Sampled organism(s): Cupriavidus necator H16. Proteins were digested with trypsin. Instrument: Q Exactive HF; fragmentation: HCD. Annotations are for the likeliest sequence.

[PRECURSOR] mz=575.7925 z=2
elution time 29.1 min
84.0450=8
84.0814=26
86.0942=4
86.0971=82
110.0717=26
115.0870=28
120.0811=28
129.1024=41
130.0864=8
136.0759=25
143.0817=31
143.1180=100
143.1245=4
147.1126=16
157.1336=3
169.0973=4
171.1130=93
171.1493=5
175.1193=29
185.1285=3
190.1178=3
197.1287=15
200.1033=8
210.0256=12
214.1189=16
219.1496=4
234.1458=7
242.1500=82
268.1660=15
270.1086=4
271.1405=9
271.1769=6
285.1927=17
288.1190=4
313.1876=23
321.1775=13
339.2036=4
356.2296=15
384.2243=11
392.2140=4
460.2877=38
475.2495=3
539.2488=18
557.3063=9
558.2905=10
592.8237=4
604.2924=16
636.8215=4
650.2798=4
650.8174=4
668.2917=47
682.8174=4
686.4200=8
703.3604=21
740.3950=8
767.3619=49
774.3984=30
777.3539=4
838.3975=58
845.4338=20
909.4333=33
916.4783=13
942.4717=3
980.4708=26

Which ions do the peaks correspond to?
a2 = 143.1180 | b2 = 171.1130 | immonium L/I = 86.0971 | b3 = 242.1500 | y8 = 838.3975 | y7 = 767.3619 | y6 = 668.2917 | y1-H2O = 129.1024 | y9 = 909.4333 | AA internal = 143.0817 | y8-CH4SO = 774.3984 | AA-CO internal = 115.0870 | y10 = 980.4708 | immonium K-NH3 = 84.0814 | b4 = 313.1876 | y7-CH4SO = 703.3604 | y9-CH4SO = 845.4338 | y5 = 539.2488 | a4 = 285.1927 | y1 = 147.1126 | y6-CH4SO = 604.2924 | AAA internal = 214.1189 | a5 = 356.2296 | y10-CH4SO = 916.4783 | y3 = 321.1775 | b5 = 384.2243 | y1-NH3 = 130.0864 | immonium E-H2O = 84.0450 | y2 = 234.1458 | y6-H2O = 650.2798 | y4 = 392.2140 | LA-CO internal = 157.1336 | LA internal = 185.1285 | y5-CH4SO = 475.2495

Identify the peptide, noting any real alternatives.
GLAAAVEM[+15.9949]ASSK - 99%